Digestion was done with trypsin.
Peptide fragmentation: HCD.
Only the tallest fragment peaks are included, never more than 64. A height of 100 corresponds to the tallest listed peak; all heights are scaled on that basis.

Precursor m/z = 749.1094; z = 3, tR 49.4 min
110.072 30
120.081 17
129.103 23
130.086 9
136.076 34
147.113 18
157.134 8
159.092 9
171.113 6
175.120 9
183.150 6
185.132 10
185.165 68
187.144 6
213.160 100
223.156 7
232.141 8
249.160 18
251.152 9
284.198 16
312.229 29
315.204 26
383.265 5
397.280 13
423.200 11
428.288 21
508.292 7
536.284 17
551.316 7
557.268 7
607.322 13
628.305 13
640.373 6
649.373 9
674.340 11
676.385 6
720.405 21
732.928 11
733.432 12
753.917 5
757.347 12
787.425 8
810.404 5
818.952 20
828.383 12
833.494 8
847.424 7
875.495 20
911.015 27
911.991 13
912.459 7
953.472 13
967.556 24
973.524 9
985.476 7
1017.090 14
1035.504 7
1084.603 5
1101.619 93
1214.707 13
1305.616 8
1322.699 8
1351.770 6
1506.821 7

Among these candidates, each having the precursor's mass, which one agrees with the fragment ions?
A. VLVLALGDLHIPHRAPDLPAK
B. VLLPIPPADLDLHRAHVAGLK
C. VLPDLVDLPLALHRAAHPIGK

Answer: A
Match counts for b and y ions: 17 for A, 3 for B and 3 for C.

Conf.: near certain, 99%
Matched peaks:
H immonium 110.07
y1-H2O 129.10
y1-NH3 130.09
y1 147.11
internal LG 171.11
a2 185.17
b2 213.16
internal LH-CO 223.16
internal LH 251.15
internal VLA 284.20
b3 312.23
y3 315.20
internal LVLA 397.28
internal GDLH 423.20
y4 428.29
y10(2+) 551.32
y6 640.37
internal PHRAPD 674.34
y12(2+) 676.39
y13(2+) 732.93
y13(2+) 13C 733.43
y15(2+) 818.95
y16(2+) 875.50
y17(2+) 911.02
y18(2+) 967.56
y19(2+) 1017.09
y10-NH3 1084.60
y10 1101.62
y11 1214.71
y12 1351.77